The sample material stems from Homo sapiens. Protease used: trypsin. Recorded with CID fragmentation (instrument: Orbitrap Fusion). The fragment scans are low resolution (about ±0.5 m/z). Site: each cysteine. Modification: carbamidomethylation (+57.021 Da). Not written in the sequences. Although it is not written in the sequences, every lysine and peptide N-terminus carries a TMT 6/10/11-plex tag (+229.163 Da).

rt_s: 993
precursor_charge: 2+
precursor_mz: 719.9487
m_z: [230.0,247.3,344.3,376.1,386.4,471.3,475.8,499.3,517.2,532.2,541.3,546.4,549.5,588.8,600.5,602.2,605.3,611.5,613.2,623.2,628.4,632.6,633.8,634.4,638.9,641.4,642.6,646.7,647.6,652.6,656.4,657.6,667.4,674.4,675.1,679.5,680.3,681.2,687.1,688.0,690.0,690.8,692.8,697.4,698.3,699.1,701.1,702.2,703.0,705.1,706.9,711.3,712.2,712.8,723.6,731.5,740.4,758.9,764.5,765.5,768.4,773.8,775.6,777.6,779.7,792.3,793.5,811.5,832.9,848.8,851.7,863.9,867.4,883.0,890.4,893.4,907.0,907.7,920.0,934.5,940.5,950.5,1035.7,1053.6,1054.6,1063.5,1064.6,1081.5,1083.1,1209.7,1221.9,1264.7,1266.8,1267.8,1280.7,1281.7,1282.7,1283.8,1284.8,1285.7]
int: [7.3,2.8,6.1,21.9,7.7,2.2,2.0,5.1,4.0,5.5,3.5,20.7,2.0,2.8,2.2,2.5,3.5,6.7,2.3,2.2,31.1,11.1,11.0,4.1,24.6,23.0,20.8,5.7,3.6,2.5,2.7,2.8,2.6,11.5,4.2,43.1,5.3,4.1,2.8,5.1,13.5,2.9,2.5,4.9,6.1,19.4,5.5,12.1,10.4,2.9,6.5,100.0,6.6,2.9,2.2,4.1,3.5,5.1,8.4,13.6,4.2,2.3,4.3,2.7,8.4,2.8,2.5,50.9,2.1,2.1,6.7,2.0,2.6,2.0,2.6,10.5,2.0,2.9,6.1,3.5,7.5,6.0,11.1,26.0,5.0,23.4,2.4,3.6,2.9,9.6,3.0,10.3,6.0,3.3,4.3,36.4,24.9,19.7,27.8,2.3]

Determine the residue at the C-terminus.
K (lysine).

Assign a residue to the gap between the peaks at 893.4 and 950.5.
With a residue mass of 57.0, glycine (G) matches the gap of 57.1.

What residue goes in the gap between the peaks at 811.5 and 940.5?
A residue mass of 129.0, that of glutamate (E), matches the observed gap of 129.0.

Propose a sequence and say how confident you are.
RLEHQGIK (prob. 0.99)

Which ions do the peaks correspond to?
376.1  y1
499.3  b2
546.4  y3
628.4  b3
656.4  y4-H2O
674.4  y4
711.3  p-H2O^2+
765.5  b4
811.5  y5
893.4  b5
940.5  y6
950.5  b6
1053.6  y7
1054.6  y7 iso1
1063.5  b7
1064.6  b7 iso1